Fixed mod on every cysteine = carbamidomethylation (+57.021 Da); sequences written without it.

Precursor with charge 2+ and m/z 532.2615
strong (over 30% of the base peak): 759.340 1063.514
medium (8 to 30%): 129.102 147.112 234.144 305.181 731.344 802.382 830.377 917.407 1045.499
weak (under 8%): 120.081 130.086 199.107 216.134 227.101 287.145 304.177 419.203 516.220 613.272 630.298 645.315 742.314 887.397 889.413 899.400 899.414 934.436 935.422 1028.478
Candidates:
1) FRDNPEASK: very strong, 99%
Modifications: none
Precursor mass error: -0.9 ppm
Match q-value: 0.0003
Observed mass: 1062.508 Da
Stretches of unproven order: F1-R2, N4-P5
Identified fragments: immonium F 120.081 | y1-H2O 129.102 | y1-NH3 130.086 | y1 147.112 | PE-CO internal 199.107 | y2-H2O 216.134 | PE internal 227.101 | y2 234.144 | b2 304.177 | y3 305.181 | b3 419.203 | b4-NH3 516.220 | b5-NH3 613.272 | b5 630.298 | y6 645.315 | a6 731.344 | b6-NH3 742.314 | b6 759.340 | a7 802.382 | b7 830.377 | a8 889.413 | b8-H2O 899.400 | y8-NH3 899.414 | b8 917.407 | prec 1063.514

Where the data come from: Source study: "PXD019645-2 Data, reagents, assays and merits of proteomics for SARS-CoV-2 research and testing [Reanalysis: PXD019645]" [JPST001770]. Peptides were produced with trypsin as the protease. Instrument: Orbitrap Fusion Lumos.